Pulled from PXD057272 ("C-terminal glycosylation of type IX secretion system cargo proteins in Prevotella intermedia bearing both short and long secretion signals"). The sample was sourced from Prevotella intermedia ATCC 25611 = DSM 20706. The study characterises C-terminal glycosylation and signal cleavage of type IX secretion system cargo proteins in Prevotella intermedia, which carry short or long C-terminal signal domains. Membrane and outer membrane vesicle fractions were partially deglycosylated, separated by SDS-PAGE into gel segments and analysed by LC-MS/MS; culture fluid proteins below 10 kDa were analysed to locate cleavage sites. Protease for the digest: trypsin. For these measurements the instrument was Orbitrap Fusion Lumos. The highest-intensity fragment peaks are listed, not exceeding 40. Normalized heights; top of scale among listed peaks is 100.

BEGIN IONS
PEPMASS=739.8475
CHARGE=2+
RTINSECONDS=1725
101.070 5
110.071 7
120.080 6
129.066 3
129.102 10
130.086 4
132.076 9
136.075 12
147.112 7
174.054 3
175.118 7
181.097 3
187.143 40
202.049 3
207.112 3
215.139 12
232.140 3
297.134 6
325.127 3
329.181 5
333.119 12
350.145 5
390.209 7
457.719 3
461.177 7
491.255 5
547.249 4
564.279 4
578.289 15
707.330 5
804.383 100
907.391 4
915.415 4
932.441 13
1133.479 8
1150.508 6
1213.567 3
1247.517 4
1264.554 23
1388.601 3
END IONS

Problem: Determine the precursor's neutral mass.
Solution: (m/z − 1.00728) × 2 = 1477.680 Da.

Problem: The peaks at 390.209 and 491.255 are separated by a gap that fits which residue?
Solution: The peaks are 101.046 apart, matching threonine (T) with residue mass 101.048.

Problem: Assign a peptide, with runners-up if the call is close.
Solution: TINW[+31.9898]QPESTGTGR [0.90]

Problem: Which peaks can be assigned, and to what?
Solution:
imm(Q): 101.070
y1: 175.118
a2: 187.143
b2: 215.139
y2: 232.140
b3: 329.181
NW[+31.9898] internal: 333.119
y4: 390.209
y9-H2O^2: 457.719
NW[+31.9898]Q internal: 461.177
y5: 491.255
b4: 547.249
y6: 578.289
y7: 707.330
y8: 804.383
y9-NH3: 915.415
y9: 932.441
y10-NH3: 1133.479
y10: 1150.508
y11-NH3: 1247.517
y11: 1264.554

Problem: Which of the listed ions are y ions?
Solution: y1, y2, y4, y5, y6, y7, y8, y9, y10 and y11.

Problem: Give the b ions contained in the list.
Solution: b2, b3 and b4.

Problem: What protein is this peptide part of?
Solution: Isoleucine--tRNA ligase (ileS, A0AAD1BKA8), residues 555 to 567.

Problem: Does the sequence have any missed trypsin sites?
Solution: Zero missed sites.